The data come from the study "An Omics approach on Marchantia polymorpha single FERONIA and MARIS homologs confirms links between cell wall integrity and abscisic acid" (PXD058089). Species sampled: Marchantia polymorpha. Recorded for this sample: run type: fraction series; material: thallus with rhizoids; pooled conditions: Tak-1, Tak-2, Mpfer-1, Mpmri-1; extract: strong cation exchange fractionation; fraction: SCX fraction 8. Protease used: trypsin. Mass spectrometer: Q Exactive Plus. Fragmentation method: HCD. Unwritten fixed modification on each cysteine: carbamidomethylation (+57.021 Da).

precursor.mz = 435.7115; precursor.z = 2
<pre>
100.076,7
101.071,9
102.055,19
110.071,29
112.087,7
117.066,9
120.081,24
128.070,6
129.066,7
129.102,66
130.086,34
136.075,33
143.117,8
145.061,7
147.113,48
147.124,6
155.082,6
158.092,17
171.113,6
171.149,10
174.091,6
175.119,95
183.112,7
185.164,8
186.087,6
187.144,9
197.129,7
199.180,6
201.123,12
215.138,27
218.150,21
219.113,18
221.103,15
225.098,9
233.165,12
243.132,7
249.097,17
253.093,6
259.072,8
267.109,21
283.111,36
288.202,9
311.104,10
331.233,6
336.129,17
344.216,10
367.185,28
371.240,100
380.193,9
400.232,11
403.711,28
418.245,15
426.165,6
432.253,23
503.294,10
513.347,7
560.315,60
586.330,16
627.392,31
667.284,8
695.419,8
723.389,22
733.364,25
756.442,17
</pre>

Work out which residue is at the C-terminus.
Residue: arginine (R).

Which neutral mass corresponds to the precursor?
Evaluating 2 × (m/z − 1.00728) gives 869.408 Da.

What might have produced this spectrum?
{"M(+15.99)YGASGLR": 0.99}

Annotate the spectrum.
112.087,Imm-R-NH3
136.075,Imm-Y
158.092,y1-NH3
175.119,y1
283.111,a2
288.202,y2
311.104,b2
403.711,prec-CH4SO++
432.253,y4
503.294,y5
560.315,y6

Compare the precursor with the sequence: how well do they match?
Calculation gives m/z 435.7105, hence an error of +2.2 ppm.

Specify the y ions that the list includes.
y1, y2, y4, y5 and y6.

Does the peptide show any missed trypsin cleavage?
None.